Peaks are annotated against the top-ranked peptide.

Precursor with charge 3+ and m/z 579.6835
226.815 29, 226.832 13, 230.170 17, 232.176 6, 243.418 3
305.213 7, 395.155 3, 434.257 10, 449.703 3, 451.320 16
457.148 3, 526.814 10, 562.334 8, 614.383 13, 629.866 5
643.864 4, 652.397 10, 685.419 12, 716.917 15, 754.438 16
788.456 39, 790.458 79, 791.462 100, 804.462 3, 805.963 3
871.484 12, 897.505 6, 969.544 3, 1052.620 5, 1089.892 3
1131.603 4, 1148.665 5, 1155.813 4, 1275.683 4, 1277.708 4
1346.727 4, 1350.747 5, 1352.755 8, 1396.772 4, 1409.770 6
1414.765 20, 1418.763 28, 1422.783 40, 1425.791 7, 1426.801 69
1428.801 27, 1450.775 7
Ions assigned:
y1: 451.320
y2: 614.383
y3: 685.419
y5: 871.484
b1: 434.257
b4++: 526.814
y6++: 652.397
b5++: 562.334
intact tag: 305.213
b4: 1052.620
b6++: 643.864
Sequence: (tmtpro)-EK(tmtpro)GEAYK(tmtpro)
How sure: probable
Also possible: none
PTMs: a TMTpro tag on the N-terminus, a TMTpro tag on K2 and a TMTpro tag on K7 | Chemical formula: C60[13C]21H132N12[15N]6O22 | Calculated mass: 1736.0290 Da | Cleavages seen: 5 of 6 | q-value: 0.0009 | Neutral mass: 1736.029 Da

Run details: The sample was digested using trypsin. Instrument for these spectra: Orbitrap Fusion Lumos.